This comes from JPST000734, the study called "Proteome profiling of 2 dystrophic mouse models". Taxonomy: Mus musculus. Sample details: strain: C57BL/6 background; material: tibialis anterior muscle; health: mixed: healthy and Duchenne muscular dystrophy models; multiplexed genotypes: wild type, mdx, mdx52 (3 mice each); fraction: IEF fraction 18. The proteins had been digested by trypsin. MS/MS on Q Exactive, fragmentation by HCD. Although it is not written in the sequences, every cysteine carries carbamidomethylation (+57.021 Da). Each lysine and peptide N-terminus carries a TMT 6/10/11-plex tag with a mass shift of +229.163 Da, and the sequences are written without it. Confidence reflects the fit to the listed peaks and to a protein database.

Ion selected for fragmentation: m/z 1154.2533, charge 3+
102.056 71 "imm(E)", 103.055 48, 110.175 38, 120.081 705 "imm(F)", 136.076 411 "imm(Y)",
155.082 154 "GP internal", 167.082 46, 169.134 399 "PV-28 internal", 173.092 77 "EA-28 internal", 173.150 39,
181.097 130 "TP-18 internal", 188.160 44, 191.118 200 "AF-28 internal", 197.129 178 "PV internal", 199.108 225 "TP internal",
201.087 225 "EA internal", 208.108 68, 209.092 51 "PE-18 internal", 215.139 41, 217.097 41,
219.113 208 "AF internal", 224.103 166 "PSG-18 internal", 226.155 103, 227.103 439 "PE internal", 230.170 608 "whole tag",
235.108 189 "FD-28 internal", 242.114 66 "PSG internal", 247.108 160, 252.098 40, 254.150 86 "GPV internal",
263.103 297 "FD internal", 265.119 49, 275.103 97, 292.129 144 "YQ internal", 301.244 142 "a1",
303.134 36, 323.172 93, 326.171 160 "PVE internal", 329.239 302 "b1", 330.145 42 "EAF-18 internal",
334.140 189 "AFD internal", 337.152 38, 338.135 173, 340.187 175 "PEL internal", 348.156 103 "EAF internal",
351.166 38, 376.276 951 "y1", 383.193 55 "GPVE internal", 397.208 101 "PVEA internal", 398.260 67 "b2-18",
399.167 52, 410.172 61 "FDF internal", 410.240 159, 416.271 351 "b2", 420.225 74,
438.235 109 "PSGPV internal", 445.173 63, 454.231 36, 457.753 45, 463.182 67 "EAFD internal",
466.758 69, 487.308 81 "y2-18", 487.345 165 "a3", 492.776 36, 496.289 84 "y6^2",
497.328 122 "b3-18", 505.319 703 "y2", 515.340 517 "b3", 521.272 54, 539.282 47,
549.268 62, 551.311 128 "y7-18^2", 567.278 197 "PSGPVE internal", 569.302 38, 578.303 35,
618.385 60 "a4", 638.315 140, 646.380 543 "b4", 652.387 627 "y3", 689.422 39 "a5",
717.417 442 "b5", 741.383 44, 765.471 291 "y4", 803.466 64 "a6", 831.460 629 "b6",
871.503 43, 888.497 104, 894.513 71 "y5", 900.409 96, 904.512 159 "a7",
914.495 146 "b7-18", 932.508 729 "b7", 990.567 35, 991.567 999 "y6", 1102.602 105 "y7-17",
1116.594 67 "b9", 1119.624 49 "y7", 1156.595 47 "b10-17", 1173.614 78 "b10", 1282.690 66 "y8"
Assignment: VSVMANTPSGPVEAFDFAEYQPELFEK
Match probability: 0.99
Precursor mass error: +1.9 ppm
Share of listed intensity explained: 86%
Source protein: Collagen alpha-3(VI) chain (Col6a3, E9PWQ3)
Species: Mus musculus